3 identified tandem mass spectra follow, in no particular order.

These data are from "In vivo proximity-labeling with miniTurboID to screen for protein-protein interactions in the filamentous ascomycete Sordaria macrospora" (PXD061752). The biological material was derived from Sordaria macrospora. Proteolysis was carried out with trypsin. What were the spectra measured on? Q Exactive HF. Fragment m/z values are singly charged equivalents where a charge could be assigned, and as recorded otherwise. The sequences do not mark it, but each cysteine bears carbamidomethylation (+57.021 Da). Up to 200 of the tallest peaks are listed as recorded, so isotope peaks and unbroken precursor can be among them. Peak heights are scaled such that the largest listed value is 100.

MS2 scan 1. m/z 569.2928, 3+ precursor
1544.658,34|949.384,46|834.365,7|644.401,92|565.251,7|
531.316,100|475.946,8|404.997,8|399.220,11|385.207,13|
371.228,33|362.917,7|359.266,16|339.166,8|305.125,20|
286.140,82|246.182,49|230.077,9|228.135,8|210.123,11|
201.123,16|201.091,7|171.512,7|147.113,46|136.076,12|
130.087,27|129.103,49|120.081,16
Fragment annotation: {"147.113": "y1", "246.182": "y2", "359.266": "y3", "531.316": "y5", "644.401": "y6", "228.135": "b2", "834.365": "b7", "949.384": "b8", "130.087": "y1-NH3", "210.123": "b2-H2O", "129.103": "a1", "230.077": "internal ND", "286.140": "internal LGD", "385.207": "internal GDIV", "136.076": "imm. Y"}
Putative peptide: (fo)-KAYEEANDLLGDIVK
P(correct): 85%
Competing matches: another sequence or form - 15%
Chemical formula: C75H120N18O27; Calculated mass: 1704.8570 Da; Precursor mass error: -0.3 ppm; Share of listed intensity explained: 76%; Cleavages seen: 8 of 14; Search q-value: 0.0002

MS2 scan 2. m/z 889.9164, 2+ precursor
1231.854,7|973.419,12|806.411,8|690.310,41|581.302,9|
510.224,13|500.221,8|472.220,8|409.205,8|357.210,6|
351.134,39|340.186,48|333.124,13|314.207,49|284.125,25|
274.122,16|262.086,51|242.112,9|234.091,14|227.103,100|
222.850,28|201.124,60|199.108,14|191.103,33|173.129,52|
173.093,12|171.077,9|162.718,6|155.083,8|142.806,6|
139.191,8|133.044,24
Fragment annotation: {"191.103": "y2", "351.134": "y3", "690.310": "y6", "973.419": "y9", "201.124": "b2", "314.207": "b3", "806.411": "b9", "173.093": "y2-H2O", "333.124": "y3-H2O", "173.129": "a2", "155.083": "internal PG", "199.108": "internal EP-CO", "227.103": "internal EP", "234.091": "internal CT-CO", "242.112": "internal GSP", "262.086": "internal CT", "274.122": "internal IC", "284.125": "internal PGE", "340.186": "internal PEI", "500.221": "internal PEIC", "510.224": "internal PGEPE", "133.044": "imm. C(cam)"}
Putative peptide: TVIFSGGGSPGEPEICTA
P(correct): 90%
Chemical formula: C76H119N19O28S; Calculated mass: 1777.8193 Da; Precursor mass error: -0.6 ppm; Share of listed intensity explained: 87%; Cleavages seen: 6 of 17; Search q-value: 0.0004

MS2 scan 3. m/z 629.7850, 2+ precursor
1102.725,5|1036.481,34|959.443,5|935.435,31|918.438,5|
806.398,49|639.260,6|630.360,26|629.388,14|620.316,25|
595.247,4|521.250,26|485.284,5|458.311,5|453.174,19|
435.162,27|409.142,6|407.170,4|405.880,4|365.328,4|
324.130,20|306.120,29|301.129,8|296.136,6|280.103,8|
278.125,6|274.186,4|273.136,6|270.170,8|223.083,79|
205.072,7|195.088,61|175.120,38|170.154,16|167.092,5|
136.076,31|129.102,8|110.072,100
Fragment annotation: {"175.120": "y1", "274.186": "y2", "521.250": "y4", "620.316": "y5", "806.398": "y6", "935.435": "y7", "1036.481": "y8", "223.083": "b2", "324.130": "b3", "453.174": "b4", "639.260": "b5", "205.072": "b2-H2O", "306.120": "b3-H2O", "435.162": "b4-H2O", "195.088": "a2", "296.136": "a3", "110.072": "imm. H"}
Putative peptide: (fo)-GHTEWVSCVR
P(correct): 90%
Chemical formula: C53H79N17O17S; Calculated mass: 1257.5561 Da; Precursor mass error: -0.5 ppm; Share of listed intensity explained: 75%; Cleavages seen: 7 of 9; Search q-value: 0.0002